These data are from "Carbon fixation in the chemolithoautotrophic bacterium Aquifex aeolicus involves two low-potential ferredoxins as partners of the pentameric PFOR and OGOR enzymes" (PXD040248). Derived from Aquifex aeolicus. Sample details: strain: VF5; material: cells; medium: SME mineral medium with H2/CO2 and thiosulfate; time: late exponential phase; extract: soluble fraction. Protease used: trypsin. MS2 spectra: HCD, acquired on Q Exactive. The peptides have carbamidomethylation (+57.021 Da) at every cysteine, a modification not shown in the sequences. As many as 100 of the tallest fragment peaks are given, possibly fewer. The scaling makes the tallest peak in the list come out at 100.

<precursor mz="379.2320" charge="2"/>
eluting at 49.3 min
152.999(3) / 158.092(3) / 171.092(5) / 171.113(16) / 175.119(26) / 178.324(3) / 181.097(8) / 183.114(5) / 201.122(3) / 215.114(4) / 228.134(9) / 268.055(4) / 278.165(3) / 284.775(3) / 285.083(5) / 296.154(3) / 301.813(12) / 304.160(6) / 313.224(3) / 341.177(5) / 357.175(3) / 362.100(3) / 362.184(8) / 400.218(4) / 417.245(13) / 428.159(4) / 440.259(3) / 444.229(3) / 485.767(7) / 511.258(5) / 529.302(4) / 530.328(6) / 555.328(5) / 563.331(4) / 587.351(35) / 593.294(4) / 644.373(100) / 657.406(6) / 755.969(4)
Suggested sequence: LGGLIER
Estimated confidence: 99%
Next best: none close
Molecular formula: C33H60N10O10
Calculated monoisotopic mass: 756.4494 Da
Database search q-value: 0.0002
From protein: GTPase Der (der, O67749)
Residues: 277-283
Protein's organism: Aquifex aeolicus
Observed mass: 756.449 Da
What each peak is:
y6 644.373
y5 587.351
y1 175.119
b2 171.113
y3 417.245
b3 228.134
y2 304.160
y4 530.328
y3-NH3 400.218
y1-NH3 158.092